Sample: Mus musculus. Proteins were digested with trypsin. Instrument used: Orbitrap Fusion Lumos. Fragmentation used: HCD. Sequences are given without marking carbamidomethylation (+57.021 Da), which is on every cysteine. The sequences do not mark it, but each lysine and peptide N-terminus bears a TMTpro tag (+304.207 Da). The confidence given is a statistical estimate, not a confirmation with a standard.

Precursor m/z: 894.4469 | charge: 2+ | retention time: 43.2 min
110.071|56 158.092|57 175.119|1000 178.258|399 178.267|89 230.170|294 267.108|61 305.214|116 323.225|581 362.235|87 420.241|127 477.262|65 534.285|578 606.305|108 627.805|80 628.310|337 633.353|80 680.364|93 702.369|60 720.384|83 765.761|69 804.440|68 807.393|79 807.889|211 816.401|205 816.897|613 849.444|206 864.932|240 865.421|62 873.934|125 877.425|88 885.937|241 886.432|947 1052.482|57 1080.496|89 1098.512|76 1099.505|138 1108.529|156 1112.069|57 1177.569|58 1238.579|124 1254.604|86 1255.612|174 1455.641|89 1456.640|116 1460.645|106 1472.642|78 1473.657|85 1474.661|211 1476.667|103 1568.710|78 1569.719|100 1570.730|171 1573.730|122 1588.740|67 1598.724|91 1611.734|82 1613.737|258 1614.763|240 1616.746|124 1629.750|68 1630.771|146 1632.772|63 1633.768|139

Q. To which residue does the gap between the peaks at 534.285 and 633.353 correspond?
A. Spacing 99.068 -> valine (V), residue mass 99.068.

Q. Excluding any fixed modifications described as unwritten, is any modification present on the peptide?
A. No modification to report.

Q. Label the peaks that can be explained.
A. 175.119 -> y1, 534.285 -> b3, 885.937 -> precursor-17(2+), 1108.529 -> b8, 305.214 -> whole tag, 680.364 -> y4, 362.235 -> b1, 1254.604 -> y9, 720.384 -> b5, 633.353 -> b4, 627.805 -> y9(2+), 807.393 -> b11(2+), 477.262 -> y3-17, 702.369 -> b5-18, 158.092 -> y1-17

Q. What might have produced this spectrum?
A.
1. GGDVSVCEWYRR | high, 99%

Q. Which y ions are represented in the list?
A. y1, y4 and y9.

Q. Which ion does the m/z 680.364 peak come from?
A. The m/z 680.364 peak is y4, meaning the last 4 residues (WYRR), charge 1+.

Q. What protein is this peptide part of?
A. Cytochrome c oxidase subunit 6B1 (Cox6b1, P56391), residues 48 to 59.

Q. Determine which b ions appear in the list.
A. b1, b3, b4, b5, b8 and b11.